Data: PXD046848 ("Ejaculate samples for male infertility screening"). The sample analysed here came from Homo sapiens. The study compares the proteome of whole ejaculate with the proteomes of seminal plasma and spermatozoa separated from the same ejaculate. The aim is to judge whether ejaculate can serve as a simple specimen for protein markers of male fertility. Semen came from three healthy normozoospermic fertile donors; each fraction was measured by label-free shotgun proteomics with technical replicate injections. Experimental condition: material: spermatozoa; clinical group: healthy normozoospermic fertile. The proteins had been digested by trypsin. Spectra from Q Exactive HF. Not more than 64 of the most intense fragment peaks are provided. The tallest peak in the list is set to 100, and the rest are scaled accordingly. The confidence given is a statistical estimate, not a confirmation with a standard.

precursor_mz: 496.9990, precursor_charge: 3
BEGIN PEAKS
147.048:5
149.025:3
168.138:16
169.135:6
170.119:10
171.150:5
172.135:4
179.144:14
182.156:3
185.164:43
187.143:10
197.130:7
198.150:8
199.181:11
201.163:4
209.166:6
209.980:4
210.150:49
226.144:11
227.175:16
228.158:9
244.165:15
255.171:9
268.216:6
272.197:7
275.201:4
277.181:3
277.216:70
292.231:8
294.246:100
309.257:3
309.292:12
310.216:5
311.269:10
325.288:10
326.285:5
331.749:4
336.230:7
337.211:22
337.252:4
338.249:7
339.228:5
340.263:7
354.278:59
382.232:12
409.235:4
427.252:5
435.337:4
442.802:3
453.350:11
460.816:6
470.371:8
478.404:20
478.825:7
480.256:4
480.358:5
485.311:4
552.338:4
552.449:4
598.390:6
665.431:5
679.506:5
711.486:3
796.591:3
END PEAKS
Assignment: ILEPVLLLLLQPK
Reliability: very likely, 90%
Competing matches: nothing close
Modifications: none; Chemical formula: C73H129N15O17; Calculated monoisotopic mass: 1487.9691 Da; Precursor error: +4.1 ppm; Intensity explained: 10%; Bond coverage: 6 of 12; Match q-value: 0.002
Peak annotations:
| m/z | ion |
|---|---|
| 199.181 | a2 |
| 209.166 | b2-H2O |
| 227.175 | b2 |
| 244.165 | y2 |
| 460.816 | y8-NH3++ |
| 485.311 | y4 |
| 552.338 | b5 |
| 598.390 | y5 |
| 665.431 | b6 |